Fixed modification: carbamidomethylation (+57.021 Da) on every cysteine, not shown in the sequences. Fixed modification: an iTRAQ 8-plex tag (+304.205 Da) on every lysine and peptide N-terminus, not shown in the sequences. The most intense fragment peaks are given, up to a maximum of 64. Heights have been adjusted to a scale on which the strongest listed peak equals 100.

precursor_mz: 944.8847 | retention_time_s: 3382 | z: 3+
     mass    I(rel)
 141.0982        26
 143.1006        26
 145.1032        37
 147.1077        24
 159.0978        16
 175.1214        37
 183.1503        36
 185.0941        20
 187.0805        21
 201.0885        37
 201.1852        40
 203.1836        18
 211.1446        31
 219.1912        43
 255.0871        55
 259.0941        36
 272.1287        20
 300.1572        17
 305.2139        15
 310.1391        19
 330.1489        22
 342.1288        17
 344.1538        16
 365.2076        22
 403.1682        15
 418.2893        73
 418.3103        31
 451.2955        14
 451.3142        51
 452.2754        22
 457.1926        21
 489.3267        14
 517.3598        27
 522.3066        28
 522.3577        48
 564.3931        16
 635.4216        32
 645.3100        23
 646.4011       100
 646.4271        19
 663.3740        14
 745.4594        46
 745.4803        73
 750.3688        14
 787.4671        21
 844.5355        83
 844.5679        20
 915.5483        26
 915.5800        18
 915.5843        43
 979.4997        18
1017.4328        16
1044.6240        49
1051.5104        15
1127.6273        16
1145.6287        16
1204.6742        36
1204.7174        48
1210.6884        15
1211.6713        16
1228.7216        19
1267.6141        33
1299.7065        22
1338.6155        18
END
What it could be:
#1 IVEVVAETTAPLTPTEELLAK (firm)
PTMs: only the fixed ones | Elemental formula: C114[13C]14H218N28[15N]2O40 | Share of listed intensity explained: 32% | Bonds covered: 10 of 20 | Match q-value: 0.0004 | Order not fixed by the main ion series: T8-T13, P14-L19
Peak assignments:
451.3142,y1
522.3577,y2
1204.7174,y8
418.2893,b1
517.3598,b2
646.4011,b3
745.4803,b4
844.5355,b5
915.5800,b6
1044.6240,b7
1228.7216,b9-H2O
457.1926,PTEE internal

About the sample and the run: In terms of species, the sample is from Arachis hypogaea. Recorded for this sample: run type: fraction series; material: shell; extract: high-pH reversed-phase peptide fraction; itraq channels: mixed treatment conditions. Proteins were cut into peptides with trypsin. Measured on TripleTOF 5600.